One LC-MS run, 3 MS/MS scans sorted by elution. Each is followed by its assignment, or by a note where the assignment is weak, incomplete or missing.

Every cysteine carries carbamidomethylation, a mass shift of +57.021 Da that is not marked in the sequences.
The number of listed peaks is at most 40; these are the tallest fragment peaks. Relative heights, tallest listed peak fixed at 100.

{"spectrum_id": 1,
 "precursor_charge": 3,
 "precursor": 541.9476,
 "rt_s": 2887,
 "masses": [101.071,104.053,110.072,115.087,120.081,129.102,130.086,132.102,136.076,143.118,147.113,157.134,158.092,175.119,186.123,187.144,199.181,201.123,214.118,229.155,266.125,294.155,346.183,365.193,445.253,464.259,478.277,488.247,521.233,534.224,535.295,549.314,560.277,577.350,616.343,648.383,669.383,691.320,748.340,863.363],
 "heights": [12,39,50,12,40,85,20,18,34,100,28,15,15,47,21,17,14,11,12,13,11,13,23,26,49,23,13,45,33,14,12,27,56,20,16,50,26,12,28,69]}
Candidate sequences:
* VGHAVLAIN(+0.98)GMDVNGR | secure
Fragment matches: 175.119 (y1), 346.183 (y3), 445.253 (y4), 560.277 (y5), 691.320 (y6), 748.340 (y7), 863.363 (y8), 294.155 (b3), 365.193 (b4), 464.259 (b5), 577.350 (b6), 648.383 (b7), 158.092 (y1-NH3), 129.102 (a2), 186.123 (internal VN-CO), 214.118 (internal VN), 266.125 (internal GHA), 104.053 (imm M), 110.072 (imm H)

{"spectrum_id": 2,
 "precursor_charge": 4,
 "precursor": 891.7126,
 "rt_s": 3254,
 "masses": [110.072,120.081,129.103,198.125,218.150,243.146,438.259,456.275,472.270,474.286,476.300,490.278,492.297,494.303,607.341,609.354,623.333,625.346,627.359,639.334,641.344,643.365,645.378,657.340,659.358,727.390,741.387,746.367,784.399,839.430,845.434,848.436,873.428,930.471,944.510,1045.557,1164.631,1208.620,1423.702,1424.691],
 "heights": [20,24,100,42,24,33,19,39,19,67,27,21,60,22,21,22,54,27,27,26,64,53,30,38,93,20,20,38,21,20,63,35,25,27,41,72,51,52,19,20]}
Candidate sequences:
* (+42.01)-FTCRRKPIHHFLGISTFSQYTVVDENAVAK | uncertain
Fragment matches: 218.150 (y2), 746.367 (y7), 845.434 (y8), 944.510 (y9), 1045.557 (y10), 1208.620 (y11), 1423.702 (y13), 129.103 (y1-H2O), 476.300 (internal KPIH), 110.072 (imm H), 120.081 (imm F)

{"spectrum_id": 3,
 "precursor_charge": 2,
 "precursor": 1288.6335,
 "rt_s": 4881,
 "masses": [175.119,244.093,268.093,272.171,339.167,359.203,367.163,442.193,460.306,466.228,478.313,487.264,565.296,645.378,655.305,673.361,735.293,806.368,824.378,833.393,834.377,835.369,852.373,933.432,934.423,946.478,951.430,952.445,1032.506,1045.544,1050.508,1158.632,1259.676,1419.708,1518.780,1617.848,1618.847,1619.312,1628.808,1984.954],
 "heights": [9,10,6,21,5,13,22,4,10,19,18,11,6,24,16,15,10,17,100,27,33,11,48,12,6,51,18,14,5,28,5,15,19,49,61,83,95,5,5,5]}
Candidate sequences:
* (+42.01)-QLADGSMDVVVCTLVLCSVQSPR | secure
Fragment matches: 175.119 (y1), 272.171 (y2), 359.203 (y3), 487.264 (y4), 673.361 (y6), 833.393 (y7), 946.478 (y8), 1045.544 (y9), 1158.632 (y10), 1259.676 (y11), 1419.708 (y12), 1518.780 (y13), 1617.848 (y14), 244.093 (internal ADG), 1618.847 (y14 isotope)

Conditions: Source organism: Homo sapiens. Digest: trypsin. Spectra were acquired by HCD fragmentation.